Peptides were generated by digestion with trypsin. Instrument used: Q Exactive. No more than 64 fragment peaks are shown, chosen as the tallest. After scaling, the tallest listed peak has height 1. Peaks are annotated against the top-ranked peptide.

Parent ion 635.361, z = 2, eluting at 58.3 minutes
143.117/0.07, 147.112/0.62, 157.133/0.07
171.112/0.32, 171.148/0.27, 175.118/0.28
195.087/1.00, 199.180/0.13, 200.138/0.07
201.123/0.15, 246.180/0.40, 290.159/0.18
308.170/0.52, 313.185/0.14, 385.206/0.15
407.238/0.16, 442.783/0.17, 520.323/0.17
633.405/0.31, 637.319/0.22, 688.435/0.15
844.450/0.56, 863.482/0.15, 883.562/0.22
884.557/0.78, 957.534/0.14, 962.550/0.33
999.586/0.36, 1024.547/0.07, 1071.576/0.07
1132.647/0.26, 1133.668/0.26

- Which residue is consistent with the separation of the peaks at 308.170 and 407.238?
  Taking the difference yields 99.068, in agreement with valine (V), residue mass 99.068.

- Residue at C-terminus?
  The residue is lysine (K).

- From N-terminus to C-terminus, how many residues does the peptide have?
  11 residues.

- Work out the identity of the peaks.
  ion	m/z
y1 +K	147.11
y2 +V	246.18
y5 +FDE	637.32
y7 +LI	863.48
y8 +V	962.55
y10 +GI	1132.65
b2 +HG	195.09
b3 +I	308.17
b4 +V	407.24
b5 +L	520.32
b6 +I	633.41
b9 +FDE	1024.55
b3-18	290.16
int(GI-28)	143.12
int(GI)	171.11

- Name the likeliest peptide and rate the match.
  HGIVLIFDEVK
Conf.: very high

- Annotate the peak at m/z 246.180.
  That's y2 at m/z 246.180, in other words the last 2 residues (VK), charge 1+.

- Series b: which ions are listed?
  b2, b3, b4, b5, b6 and b9.

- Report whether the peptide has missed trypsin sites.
  None.

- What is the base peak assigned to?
  m/z 195.087, ion b2, the first 2 residues (HG), charge 1+.